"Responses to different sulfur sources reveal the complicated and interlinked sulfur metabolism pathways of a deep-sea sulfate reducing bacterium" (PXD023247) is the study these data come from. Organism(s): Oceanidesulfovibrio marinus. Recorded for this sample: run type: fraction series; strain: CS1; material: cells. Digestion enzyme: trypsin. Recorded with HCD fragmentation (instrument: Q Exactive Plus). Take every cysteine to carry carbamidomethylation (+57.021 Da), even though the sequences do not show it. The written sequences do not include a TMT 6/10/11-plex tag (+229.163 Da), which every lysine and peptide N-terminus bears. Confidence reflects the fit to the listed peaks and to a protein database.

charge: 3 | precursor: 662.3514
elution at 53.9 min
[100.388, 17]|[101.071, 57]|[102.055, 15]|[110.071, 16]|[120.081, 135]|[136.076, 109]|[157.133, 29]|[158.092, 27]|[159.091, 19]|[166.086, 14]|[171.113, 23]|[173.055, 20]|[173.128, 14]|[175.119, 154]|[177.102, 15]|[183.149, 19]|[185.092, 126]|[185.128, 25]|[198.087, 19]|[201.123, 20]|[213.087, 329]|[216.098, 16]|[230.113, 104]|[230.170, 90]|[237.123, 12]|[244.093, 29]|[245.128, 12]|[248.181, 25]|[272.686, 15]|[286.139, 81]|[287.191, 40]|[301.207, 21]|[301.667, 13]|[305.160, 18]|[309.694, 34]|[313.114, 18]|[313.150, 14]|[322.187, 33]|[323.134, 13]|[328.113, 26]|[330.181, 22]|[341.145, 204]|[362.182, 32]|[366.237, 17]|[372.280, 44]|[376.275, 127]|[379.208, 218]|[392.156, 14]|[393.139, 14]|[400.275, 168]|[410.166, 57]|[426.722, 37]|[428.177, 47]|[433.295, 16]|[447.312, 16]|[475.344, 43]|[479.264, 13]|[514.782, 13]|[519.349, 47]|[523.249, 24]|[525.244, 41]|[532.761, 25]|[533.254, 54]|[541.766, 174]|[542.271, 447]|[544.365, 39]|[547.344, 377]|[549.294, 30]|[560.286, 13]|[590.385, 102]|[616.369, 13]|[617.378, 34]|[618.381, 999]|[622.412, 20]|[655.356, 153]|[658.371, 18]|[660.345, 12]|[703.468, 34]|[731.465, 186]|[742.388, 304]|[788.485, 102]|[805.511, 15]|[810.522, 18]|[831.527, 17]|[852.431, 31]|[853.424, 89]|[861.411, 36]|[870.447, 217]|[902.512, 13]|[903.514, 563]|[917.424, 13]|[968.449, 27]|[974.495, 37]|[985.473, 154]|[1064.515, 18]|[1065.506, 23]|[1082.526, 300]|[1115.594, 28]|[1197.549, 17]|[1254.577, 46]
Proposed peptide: GLFAIGDPDQSIYGFR
Confidence in the match: confident
Modifications: only the fixed ones; Chemical formula: C89[13C]4H138N21[15N]O26; Theoretical neutral mass: 1984.0257 Da; Precursor error: +3.3 ppm; Neutral mass: 1984.032 Da
What each peak is: imm Q = 101.071 | imm F = 120.081 | imm Y = 136.076 | internal-AI-28 = 157.133 | y1-17 = 158.092 | internal-IG = 171.113 | internal-GD = 173.055 | internal-SI-28 = 173.128 | y1 = 175.119 | internal-DP-28 = 185.092 | internal-AI = 185.128 | internal-QS-18 = 198.087 | internal-SI = 201.123 | internal-DP = 213.087 | internal-QS = 216.098 | cleaved tag = 230.170 | internal-DQ = 244.093 | internal-IGD = 286.139 | b1 = 287.191 | y2-17 = 305.160 | y2 = 322.187 | internal-DPD = 328.113 | internal-PDQ = 341.145 | y3-17 = 362.182 | a2 = 372.280 | y3 = 379.208 | b2 = 400.275 | y7-18^2 = 426.722 | internal-PDQS = 428.177 | a3 = 519.349 | y4-17 = 525.244 | y9-18^2 = 532.761 | y9-17^2 = 533.254 | y9^2 = 541.766 | y4 = 542.271 | b3 = 547.344 | a4 = 590.385 | b4 = 618.381 | y5 = 655.356 | a5 = 703.468 | b5 = 731.465 | y6 = 742.388 | b6 = 788.485 | y7-18 = 852.431 | y7-17 = 853.424 | y7 = 870.447 | b7 = 903.514 | y8-17 = 968.449 | y8 = 985.473 | y9-18 = 1064.515 | y9-17 = 1065.506 | y9 = 1082.526 | b9 = 1115.594 | y10 = 1197.549 | y11 = 1254.577